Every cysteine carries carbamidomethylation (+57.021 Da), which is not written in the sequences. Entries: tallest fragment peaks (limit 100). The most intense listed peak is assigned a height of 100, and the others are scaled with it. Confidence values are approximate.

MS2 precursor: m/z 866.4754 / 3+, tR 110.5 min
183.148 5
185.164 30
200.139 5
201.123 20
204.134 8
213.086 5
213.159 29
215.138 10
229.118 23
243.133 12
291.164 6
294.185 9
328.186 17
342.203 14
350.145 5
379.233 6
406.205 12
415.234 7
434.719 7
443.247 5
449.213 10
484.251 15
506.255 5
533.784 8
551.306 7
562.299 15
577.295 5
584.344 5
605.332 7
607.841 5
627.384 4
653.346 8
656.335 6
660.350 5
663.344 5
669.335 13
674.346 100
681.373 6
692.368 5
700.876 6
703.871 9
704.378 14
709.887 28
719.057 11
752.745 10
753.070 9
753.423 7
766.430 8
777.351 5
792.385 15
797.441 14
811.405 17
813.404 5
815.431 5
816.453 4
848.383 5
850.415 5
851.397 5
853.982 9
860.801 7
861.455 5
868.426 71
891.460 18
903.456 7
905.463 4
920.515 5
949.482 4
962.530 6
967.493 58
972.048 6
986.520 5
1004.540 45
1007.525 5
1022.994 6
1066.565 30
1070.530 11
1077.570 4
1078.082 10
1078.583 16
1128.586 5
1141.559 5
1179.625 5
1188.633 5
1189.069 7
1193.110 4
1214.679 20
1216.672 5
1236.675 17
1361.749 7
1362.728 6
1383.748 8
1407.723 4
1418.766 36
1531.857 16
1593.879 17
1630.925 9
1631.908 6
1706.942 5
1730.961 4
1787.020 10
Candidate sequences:
* VLETPDHVLPLFGLVVGHPANTSGK, very strong
Calculated mass: 2596.4013 Da | Error: +1.2 ppm | Share of listed intensity explained: 75% | Cleavages seen: 20 of 24 | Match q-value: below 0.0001 | From protein: NfrA (BATR1942_16965, A0ABM5M2L0) | Organism: Bacillus atrophaeus | Precursor neutral mass: 2596.404 Da | Stretches of unproven order: V1-L2, P5-D6, N21-T22, G24-K25
Marked peaks:
185.164	a2
204.134	y2
213.086	int. PD
213.159	b2
215.138	int. LE-CO
243.133	int. LE
291.164	y3
342.203	b3
350.145	int. PDH
406.205	y8^2
415.234	int. PLFG
434.719	y9^2
443.247	b4
449.213	int. PDHV
484.251	y10^2
506.255	y5
533.784	y11^2
551.306	b10^2
562.299	int. PDHVL
577.295	y6
607.841	b11^2
627.384	int. PLFGLV
656.335	y7-H2O
674.346	y7
681.373	b12^2
692.368	y14^2
700.876	b13-H2O^2
709.887	b13^2
752.745	y22^3
766.430	b14^2
792.385	b7
797.441	y16^2
811.405	y8
850.415	y9-H2O
851.397	y9-NH3
853.982	y17^2
860.801	prec-NH3^3
868.426	y9
891.460	b8
949.482	y10-H2O
962.530	b18^2
967.493	y10
972.048	y19^2
986.520	b9-H2O
1004.540	b9
1066.565	y11
1078.082	y21^2
1078.583	y21^2 isotope
1188.633	b23-H2O^2
1193.110	y23^2
1214.679	b11
1236.675	y13
1361.749	b12
1383.748	y14
1418.766	b13
1531.857	b14
1593.879	y16
1630.925	b15
1706.942	y17
1787.020	b17

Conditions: Material from Bacillus atrophaeus ATCC 9372 was analysed. The sample: strain: ATCC 9372; material: spores; extract: SDS-PAGE single band, trypsin digest. The enzyme used for digestion was trypsin. Measured on Q Exactive HF.